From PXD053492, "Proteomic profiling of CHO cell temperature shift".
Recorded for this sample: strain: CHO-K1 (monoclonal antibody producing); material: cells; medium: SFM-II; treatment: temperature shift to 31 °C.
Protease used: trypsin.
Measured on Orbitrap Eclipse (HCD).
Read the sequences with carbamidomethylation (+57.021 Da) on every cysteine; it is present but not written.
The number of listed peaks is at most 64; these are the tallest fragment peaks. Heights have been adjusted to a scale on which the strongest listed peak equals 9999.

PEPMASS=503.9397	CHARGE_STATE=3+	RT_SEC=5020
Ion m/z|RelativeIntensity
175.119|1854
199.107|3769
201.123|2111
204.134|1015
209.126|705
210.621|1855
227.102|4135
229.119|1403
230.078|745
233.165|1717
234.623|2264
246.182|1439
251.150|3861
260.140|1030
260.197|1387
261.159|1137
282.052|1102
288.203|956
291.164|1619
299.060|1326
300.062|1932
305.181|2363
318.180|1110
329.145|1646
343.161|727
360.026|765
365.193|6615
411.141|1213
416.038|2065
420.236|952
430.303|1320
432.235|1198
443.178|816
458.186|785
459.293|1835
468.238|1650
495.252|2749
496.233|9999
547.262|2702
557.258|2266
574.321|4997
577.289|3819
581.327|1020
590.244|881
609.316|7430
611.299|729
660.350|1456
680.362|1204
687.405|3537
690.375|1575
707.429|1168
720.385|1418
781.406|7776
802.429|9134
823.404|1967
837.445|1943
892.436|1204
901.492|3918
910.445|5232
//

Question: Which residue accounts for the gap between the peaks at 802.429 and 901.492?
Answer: Gap 99.063: valine (V), residue mass 99.068.

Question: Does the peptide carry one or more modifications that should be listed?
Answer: Nope.

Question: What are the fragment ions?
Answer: y2+ at 246.18; y4+ at 459.29; y5+ at 574.32; y6+ at 687.41; y7+ at 802.43; y8+ at 901.49; b2+ at 251.15; b3+ at 365.19; b4+ at 496.23; b5+ at 609.32; b7+ at 823.40; b6-H2O+ at 690.38; a4+ at 468.24; a5+ at 581.33; DL-CO internal at 201.12; DL internal at 229.12; DN internal at 230.08; DNV internal at 329.15; LDN internal at 343.16; DLDN internal at 458.19

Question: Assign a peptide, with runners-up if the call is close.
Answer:
1. LHNMIVDLDNVVK, probability 99%

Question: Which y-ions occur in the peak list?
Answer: y2, y4, y5, y6, y7 and y8.

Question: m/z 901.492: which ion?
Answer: What appears at m/z 901.492 is y8+, namely the last 8 residues (VDLDNVVK), charge 1+.

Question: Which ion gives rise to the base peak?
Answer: mz=496.233; ion=b4+; description=the first 4 residues (LHNM), charge 1+